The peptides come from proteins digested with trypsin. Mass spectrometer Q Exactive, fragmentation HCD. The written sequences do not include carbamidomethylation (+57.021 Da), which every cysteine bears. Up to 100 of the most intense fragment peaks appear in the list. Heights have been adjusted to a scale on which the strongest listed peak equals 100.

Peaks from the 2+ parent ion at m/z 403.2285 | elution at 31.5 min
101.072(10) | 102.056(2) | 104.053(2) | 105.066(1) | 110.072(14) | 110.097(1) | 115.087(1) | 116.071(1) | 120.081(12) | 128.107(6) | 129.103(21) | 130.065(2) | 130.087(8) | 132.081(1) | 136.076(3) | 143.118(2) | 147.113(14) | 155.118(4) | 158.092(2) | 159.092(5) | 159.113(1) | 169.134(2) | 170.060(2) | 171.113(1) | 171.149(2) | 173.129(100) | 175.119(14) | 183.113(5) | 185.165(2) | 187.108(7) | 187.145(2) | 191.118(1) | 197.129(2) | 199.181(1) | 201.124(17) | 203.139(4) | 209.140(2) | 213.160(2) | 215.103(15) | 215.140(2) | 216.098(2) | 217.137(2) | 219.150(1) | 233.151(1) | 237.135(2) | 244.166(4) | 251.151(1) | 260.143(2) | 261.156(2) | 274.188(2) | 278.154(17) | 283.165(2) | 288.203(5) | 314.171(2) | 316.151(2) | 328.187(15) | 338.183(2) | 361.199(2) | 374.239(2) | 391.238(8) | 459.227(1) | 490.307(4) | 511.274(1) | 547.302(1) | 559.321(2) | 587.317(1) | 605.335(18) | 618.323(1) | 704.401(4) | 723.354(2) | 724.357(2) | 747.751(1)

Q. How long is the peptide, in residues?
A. Residues: 7.

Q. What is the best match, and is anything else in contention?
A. TVDVLMK
Match confidence: secure

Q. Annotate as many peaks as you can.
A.
M immonium 104.053
y1-H2O 129.103
y1-NH3 130.087
y1 147.113
a2 173.129
b2-H2O 183.113
internal VL-CO 185.165
internal VD-CO 187.108
b2 201.124
internal VL 213.160
internal VD 215.103
y2-H2O 260.143
y2 278.154
internal VDV 314.171
b3 316.151
internal DVL 328.187
y3 391.238
internal DVLM 459.227
y4 490.307
y5-H2O 587.317
y5 605.335
y6 704.401